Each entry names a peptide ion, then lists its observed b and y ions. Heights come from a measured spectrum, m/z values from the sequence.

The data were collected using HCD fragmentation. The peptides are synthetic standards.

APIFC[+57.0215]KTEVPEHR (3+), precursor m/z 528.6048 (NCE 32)
{169.097, 230} (b2)
{175.119, 160} (y1)
{269.640, 300} (y4++)
{282.181, 50} (b3)
{312.178, 290} (y2)
{319.174, 30} (y5++)
{429.250, 10} (b4)
{441.220, 70} (y3)
{498.267, 100} (y8++)
{538.273, 1000} (y4)
{578.282, 140} (y9++)
{589.280, 30} (b5)
{637.342, 130} (y5)
{651.817, 390} (y10++)
{705.348, 30} (b12++)
{708.359, 230} (y11++)
{717.375, 30} (b6)
{756.885, 90} (y12++)
{766.384, 130} (y6)
{867.432, 230} (y7)
{947.466, 40} (b8)
{995.527, 100} (y8)
{1046.534, 20} (b9)
{1155.557, 30} (y9)

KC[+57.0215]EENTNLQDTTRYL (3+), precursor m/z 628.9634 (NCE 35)
{132.102, 90} (y1)
{289.133, 70} (b2)
{295.165, 50} (y2)
{381.658, 60} (b6++)
{418.175, 90} (b3)
{451.266, 70} (y3)
{495.221, 50} (b8++)
{547.218, 120} (b4)
{552.314, 210} (y4)
{653.362, 550} (y5)
{661.261, 180} (b5)
{762.309, 150} (b6)
{768.389, 1000} (y6)
{795.862, 40} (b13++)
{876.352, 360} (b7)
{896.447, 610} (y7)
{989.436, 90} (b8)
{1009.531, 150} (y8)

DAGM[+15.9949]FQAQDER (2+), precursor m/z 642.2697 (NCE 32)
{175.119, 150} (y1)
{187.071, 170} (b2)
{244.093, 660} (b3)
{304.162, 670} (y2)
{391.128, 320} (b4)
{419.188, 220} (y3)
{447.209, 50} (y7++)
{520.727, 40} (y8++)
{538.197, 70} (b5)
{547.247, 290} (y4)
{549.238, 40} (y9++)
{584.756, 10} (y10++)
{618.284, 880} (y5)
{666.255, 20} (b6)
{737.292, 20} (b7)
{746.343, 600} (y6)
{893.411, 1000} (y7)
{1040.447, 40} (y8)
{1097.468, 70} (y9)

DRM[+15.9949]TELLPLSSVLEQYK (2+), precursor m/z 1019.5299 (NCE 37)
{147.113, 290} (y1)
{272.135, 50} (b2)
{310.176, 490} (y2)
{438.235, 220} (y3)
{486.745, 310} (b8++)
{543.287, 120} (b9++)
{567.277, 200} (y4)
{586.803, 20} (b10++)
{638.861, 40} (y11++)
{649.261, 100} (b5)
{680.361, 200} (y5)
{762.345, 190} (b6)
{779.430, 60} (y6)
{866.462, 70} (y7)
{875.429, 1000} (b7)
{953.494, 90} (y8)
{1066.578, 30} (y9)
{1085.566, 100} (b9)
{1163.631, 270} (y10)
{1172.598, 40} (b10)
{1259.630, 110} (b11)
{1276.715, 40} (y11)
{1358.698, 90} (b12)
{1389.799, 20} (y12)
{1471.782, 20} (b13)
{1518.841, 30} (y13)
{1600.825, 70} (b14)